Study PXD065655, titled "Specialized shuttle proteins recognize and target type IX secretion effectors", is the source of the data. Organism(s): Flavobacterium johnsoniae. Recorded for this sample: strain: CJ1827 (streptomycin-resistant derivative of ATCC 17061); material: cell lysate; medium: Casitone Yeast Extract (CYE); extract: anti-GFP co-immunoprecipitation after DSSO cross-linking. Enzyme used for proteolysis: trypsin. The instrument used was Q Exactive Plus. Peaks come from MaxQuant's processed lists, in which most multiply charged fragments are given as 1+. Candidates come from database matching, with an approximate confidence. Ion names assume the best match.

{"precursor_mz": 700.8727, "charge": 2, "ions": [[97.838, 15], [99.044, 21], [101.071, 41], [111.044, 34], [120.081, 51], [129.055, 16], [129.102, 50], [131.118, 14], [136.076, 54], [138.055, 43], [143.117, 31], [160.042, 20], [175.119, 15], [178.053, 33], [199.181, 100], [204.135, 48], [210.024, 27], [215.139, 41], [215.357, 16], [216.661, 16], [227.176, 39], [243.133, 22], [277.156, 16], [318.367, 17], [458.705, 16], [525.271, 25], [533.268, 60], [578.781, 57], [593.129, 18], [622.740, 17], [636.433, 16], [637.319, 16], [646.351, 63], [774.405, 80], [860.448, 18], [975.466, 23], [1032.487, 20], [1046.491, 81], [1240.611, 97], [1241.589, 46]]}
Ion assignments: y2 +GK (204.135), y5 +TNN (533.268), y6 +I (646.351), y8 +DV (860.448), y9 +D (975.466), y10 +A (1046.491), b2 +LL (227.176), y1-H2O (129.102), y11-H2O++ (578.781), a2 (199.181), imm. Q (101.071)
Call: LLQADDVITNNGK, 99%
Modified residues: none
Molecular formula: C59H101N17O22
Calculated mass: 1399.7307 Da
Intensity explained: 41%
Bonds covered: 7 of 12
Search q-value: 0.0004
Source protein: TonB-linked outer membrane protein, SusC/RagA family (SAMN05444388_102376, A0A1M5J463)
Location: 859-871
Protein's organism: Flavobacterium johnsoniae
Residues the ladder does not order: D6-V7, T9-N11, G12-K13